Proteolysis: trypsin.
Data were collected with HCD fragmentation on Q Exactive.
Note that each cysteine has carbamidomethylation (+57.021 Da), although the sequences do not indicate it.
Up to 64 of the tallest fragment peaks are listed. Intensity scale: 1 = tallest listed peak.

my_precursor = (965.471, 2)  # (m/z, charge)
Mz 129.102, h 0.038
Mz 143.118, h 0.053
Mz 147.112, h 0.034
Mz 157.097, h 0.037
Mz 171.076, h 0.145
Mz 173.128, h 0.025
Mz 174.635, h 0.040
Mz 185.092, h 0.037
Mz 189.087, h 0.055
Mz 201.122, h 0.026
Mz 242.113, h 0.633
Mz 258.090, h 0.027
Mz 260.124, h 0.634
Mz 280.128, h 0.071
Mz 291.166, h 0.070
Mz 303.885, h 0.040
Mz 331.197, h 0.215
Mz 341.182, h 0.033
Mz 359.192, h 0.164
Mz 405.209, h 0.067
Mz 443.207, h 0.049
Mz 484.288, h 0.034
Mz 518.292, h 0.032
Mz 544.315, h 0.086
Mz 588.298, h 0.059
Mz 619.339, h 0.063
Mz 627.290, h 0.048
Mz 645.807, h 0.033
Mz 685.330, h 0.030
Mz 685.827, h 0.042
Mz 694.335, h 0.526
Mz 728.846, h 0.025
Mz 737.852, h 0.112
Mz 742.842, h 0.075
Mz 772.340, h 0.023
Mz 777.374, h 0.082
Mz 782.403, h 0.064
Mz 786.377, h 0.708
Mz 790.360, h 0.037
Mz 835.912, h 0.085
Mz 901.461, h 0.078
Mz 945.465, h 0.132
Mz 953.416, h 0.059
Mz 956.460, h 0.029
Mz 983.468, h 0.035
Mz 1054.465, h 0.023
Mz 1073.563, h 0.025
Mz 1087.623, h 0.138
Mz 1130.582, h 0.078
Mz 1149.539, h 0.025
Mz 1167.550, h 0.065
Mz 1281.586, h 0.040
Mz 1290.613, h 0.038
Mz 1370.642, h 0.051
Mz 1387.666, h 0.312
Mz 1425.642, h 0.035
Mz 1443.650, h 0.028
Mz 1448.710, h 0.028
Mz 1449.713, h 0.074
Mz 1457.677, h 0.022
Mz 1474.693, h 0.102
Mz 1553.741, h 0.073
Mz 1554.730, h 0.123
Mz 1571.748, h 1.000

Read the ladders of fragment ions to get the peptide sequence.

Precursor m/z 965.471 at 2+ works out to 1928.927 Da neutral mass.

y series, read from the C-terminus, starting from water plus a proton (19.018):
y1 147.112: +128.094 = K
y3 291.166: +144.054 = maybe G + S; order not shown
y4 405.209: +114.043 = N
y5 518.292: +113.083 = L/I
y6 619.339: +101.047 = T
y7 782.403: +163.064 = Y
y8 945.465: +163.062 = Y
y9 1073.563: +128.098 = K
y10 1130.582: +57.019 = G
y11 1290.613: +160.031 = C(+57.02)
y12 1387.666: +97.053 = P
y13 1474.693: +87.027 = S
y14 1571.748: +97.055 = P
From the end of the y ladder to the whole peptide (MH+): 358.19 = an unresolved gap

b ions read from the N-terminal end; the starting point is a proton (1.007):
b2 189.087: +188.080 = maybe G + M, or S + T; order not shown
b3 260.124: +71.037 = A
b4 359.192: +99.068 = V

Combined: [gap 188.080]AVPSPCGKYYTLN[gap 144.054]K. These steps give only the mass of each gap. I and L are not distinguished.

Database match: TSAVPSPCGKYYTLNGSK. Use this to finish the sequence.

TS weighs 188.080, for the gap of 188.080.
GS weighs 144.053, for the gap of 144.054.
The whole peptide comes to 1928.930 Da, against 1928.927 measured.

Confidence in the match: 99%
Fragment annotation:
y14	1571.748
y14++	786.377
b3	260.124
b3-H2O	242.113
y12++	694.335
y12	1387.666
a4	331.197
b4	359.192
b2-H2O	171.076
y8	945.465
y14-NH3	1554.730
y13++	737.852
y13	1474.693
y15++	835.912
y14-H2O++	777.374
y10	1130.582
y14-H2O	1553.741
y3	291.166
y4	405.209
y7	782.403
y6	619.339
b2	189.087
y12-NH3	1370.642
internal PCGK	443.207
internal PSPCGK	627.290
y12-NH3++	685.827
y1-H2O	129.102
y11	1290.613
internal PS-CO	157.097
internal PS	185.092
y1	147.112
b4-H2O	341.182
y11++	645.807
y5	518.292
y12-H2O++	685.330
precursor-H2O++	956.460
internal PC	258.090
y9	1073.563
y13-H2O++	728.846
y13-NH3	1457.677